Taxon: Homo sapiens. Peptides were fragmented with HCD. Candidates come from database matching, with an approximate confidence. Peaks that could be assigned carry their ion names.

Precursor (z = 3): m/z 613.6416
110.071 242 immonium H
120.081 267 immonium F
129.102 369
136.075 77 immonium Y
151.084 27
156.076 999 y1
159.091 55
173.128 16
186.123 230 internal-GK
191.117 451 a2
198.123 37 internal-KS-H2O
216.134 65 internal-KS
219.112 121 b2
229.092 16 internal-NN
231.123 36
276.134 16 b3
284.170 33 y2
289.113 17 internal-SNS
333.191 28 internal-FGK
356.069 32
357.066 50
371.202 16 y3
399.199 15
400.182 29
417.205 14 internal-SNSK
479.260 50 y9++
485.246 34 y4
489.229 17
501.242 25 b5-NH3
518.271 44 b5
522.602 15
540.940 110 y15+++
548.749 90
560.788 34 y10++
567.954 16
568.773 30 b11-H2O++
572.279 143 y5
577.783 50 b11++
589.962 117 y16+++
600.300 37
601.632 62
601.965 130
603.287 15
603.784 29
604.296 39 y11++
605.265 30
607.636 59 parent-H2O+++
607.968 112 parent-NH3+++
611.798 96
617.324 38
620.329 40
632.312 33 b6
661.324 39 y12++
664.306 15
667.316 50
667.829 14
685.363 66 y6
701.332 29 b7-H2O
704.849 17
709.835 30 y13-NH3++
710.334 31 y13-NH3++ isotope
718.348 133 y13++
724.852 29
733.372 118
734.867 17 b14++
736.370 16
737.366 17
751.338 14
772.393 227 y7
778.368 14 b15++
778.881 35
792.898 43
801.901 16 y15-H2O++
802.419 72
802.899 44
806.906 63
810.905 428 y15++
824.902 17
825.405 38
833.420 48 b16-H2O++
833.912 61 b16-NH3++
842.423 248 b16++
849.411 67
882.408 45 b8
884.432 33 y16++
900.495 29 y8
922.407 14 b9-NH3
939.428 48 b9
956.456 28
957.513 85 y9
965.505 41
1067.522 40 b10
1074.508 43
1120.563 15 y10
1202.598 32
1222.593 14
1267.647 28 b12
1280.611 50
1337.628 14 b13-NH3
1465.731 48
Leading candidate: AFGKNNSYGKSLSNSKH (secure, 99%)
Calculated monoisotopic mass: 1837.9071 Da
Mass error: -2.2 ppm
Cleavages seen: 16 of 16
Protein: Cyclin-dependent kinase 14 (CDK14, O94921)
Organism: Homo sapiens
Measured neutral mass: 1837.903 Da